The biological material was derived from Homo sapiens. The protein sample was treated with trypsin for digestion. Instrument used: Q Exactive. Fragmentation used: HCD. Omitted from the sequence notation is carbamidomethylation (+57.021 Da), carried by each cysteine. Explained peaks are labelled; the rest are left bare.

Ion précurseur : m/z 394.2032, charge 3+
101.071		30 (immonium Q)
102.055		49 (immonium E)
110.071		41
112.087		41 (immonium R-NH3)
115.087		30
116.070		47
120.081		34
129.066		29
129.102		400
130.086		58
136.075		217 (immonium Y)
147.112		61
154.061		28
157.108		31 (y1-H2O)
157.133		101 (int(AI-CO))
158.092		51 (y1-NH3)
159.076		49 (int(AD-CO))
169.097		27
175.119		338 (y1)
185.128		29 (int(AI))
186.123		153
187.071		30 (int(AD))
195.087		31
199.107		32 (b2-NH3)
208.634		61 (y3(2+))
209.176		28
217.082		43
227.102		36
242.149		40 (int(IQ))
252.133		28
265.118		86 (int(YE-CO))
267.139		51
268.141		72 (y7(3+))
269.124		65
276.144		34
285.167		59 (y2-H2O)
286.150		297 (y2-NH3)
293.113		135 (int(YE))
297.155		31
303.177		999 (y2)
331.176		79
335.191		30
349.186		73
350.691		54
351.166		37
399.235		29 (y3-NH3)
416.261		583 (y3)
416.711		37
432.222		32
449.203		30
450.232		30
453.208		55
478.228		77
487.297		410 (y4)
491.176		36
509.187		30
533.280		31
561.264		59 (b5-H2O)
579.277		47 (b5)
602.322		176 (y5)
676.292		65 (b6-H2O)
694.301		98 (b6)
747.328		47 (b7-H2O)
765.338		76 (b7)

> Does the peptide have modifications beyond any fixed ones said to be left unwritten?
None.

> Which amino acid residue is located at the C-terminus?
Arginine [R].

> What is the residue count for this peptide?
10 residues in total.

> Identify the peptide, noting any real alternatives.
SKYEADAIQR
Probability correct: 0.95